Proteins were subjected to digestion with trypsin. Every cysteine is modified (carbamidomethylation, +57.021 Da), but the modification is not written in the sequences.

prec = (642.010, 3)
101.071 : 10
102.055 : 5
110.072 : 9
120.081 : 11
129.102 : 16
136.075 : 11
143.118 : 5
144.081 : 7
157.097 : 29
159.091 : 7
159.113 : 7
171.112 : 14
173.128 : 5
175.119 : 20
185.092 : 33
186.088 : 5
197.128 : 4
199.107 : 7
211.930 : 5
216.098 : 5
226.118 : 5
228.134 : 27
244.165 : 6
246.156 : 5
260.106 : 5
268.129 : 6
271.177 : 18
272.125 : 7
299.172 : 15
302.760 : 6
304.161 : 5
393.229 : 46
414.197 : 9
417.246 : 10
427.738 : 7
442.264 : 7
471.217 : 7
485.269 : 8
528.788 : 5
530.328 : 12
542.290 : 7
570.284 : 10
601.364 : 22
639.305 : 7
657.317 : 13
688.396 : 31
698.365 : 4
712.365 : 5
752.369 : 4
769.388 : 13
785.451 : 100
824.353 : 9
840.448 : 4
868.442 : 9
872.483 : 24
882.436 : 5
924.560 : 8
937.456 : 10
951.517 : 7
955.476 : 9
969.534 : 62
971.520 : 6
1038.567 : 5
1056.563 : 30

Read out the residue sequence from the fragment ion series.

For the precursor at m/z 642.010 in charge state 3+, the neutral mass is 1923.008 Da.

Take water plus a proton (19.018) as the start and read the y series from the C-terminus:
y1 175.119: +156.101 = R
y2 304.161: +129.042 = E
y3 417.246: +113.085 = L/I
y4 530.328: +113.082 = L/I
y5 601.364: +71.036 = A
y6 688.396: +87.032 = S
y7 785.451: +97.055 = P
y8 872.483: +87.032 = S
y9 969.534: +97.051 = P
y10 1056.563: +87.029 = S
Remainder from the last y ion to MH+: 867.45 = an open gap

b series from the N-terminal end, starting value H+ (1.007):
b2 171.112: +170.105 = a gap that may be A + V, or G + L/I (this step gives no order)
b3 228.134: +57.022 = G
b4 299.172: +71.038 = A
b ion 712.365: +413.193 = an open gap
b ion 769.388: +57.023 = G
b ion 868.442: +99.054 = V
b ion 955.476: +87.034 = S

Sequence with mass gaps: <gap 170.105>GA<gap 413.193>GVSPSPSALLER. Leu and Ile weigh the same, so both are written L.

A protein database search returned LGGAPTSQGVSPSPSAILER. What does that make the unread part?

The gap of 170.105 is LG, calculated 170.106.
The gap of 413.193 is PTSQ, calculated 413.191.
The peptide's calculated mass is 1923.006 Da.

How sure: secure, 99%
Peak assignments:
ion	m/z
y7	785.451
y9	969.534
y7++	393.229
int SP	185.092
y6	688.396
y10	1056.563
int GV	157.097
b3	228.134
y8	872.483
y5	601.364
y1	175.119
a4	271.177
int GV-CO	129.102
b4	299.172
b2	171.112
b9	769.388
y4	530.328
y3	417.246
int PTSQGV	570.284
Imm-Q	101.071
b11	955.476
b10	868.442
int PTSQ	414.197
y9++	485.269
y9-H2O	951.517
int SPS	272.125
int PTSQG	471.217
y8-H2O++	427.738
int PT	199.107
y10++	528.788
int SQ	216.098
y10-H2O	1038.567
int QG	186.088
int GAP	226.118
a2	143.118
b8	712.365
y2	304.161
Imm-E	102.055